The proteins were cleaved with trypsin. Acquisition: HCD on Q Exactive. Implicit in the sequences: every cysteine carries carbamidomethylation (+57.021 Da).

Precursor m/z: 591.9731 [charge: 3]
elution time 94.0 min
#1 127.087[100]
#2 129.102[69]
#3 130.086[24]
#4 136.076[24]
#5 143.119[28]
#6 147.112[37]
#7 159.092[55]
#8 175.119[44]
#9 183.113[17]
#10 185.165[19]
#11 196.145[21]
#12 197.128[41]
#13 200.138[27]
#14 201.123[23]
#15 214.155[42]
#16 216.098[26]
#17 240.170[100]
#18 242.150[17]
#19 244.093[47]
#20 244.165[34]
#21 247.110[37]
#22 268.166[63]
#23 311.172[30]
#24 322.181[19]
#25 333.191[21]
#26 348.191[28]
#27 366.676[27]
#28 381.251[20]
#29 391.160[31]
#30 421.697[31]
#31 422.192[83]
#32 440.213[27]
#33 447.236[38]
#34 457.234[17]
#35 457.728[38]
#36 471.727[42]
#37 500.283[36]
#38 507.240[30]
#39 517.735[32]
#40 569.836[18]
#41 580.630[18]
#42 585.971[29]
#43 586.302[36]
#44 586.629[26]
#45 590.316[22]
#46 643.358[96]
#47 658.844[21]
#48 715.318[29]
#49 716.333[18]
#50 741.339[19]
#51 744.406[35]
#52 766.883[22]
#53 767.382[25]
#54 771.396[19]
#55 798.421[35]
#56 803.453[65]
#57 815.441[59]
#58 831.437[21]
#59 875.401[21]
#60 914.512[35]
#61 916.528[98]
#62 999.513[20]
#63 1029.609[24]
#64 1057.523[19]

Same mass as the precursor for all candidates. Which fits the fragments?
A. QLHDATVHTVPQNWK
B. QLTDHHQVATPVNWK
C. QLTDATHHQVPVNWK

B (QLTDHHQVATPVNWK).

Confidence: 0.99
Ions assigned: y(1)-H2O (129.102); y(1)-NH3 (130.086); y(1) (147.112); imm. W (159.092); internal PV (197.128); a(2) (214.155); b(2) (242.150); internal PVN (311.172); y(5)++ (322.181); y(2) (333.191); b(6)++ (366.676); b(7)-H2O++ (421.697); b(7)-NH3++ (422.192); b(4)-H2O (440.213); y(3) (447.236); b(8)-NH3++ (471.727); b(9)-NH3++ (507.240); p-H2O+++ (585.971); p-NH3+++ (586.302); y(10)++ (590.316); y(5) (643.358); y(11)++ (658.844); b(6)-NH3 (715.318); y(6) (744.406); y(13)++ (766.883); y(13)++ 13C (767.382); y(7)-NH3 (798.421); y(7) (815.441); y(8) (914.512)